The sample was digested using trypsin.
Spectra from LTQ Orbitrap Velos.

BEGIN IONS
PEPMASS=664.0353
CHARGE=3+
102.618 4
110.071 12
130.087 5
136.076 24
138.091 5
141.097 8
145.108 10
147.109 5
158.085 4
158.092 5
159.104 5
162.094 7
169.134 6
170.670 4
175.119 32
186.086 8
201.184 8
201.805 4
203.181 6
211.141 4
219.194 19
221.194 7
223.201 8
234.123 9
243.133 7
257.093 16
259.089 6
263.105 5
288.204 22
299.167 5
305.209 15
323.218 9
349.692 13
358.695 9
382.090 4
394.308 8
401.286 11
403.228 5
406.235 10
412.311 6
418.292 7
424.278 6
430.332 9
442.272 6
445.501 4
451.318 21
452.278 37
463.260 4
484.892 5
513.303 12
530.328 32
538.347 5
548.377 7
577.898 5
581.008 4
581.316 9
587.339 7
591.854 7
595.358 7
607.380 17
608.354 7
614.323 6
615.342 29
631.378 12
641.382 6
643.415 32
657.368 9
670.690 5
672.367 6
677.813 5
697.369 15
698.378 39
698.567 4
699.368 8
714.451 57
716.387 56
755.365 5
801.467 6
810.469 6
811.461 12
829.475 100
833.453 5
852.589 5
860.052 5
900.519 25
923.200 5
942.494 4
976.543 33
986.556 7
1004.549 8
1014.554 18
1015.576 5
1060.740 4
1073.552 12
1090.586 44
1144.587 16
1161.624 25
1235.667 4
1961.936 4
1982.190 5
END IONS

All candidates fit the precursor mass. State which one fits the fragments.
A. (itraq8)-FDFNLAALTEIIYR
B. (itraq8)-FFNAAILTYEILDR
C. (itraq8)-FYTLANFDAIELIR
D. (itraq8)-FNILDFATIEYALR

Answer: C ((itraq8)-FYTLANFDAIELIR). For the b and y ions, the match counts are 2 for A, 3 for B, 16 for C and 3 for D.

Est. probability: 0.99
Ion assignments:
b4: 829.475
y6: 714.451
b3: 716.387
y9: 1090.586
b3-H2O: 698.378
b1: 452.278
y8: 976.543
y5: 643.415
y1: 175.119
y4: 530.328
b2: 615.342
b5: 900.519
b7: 1161.624
immonium Y: 136.076
y2: 288.204
b6: 1014.554
b7-NH3: 1144.587
y9-NH3: 1073.552
b4-H2O: 811.461
y4-NH3: 513.303
y3: 401.286
y7-H2O²⁺: 406.235
y10²⁺: 581.316
int. AN: 186.086
int. IE: 243.133
a6: 986.556
y1-NH3: 158.092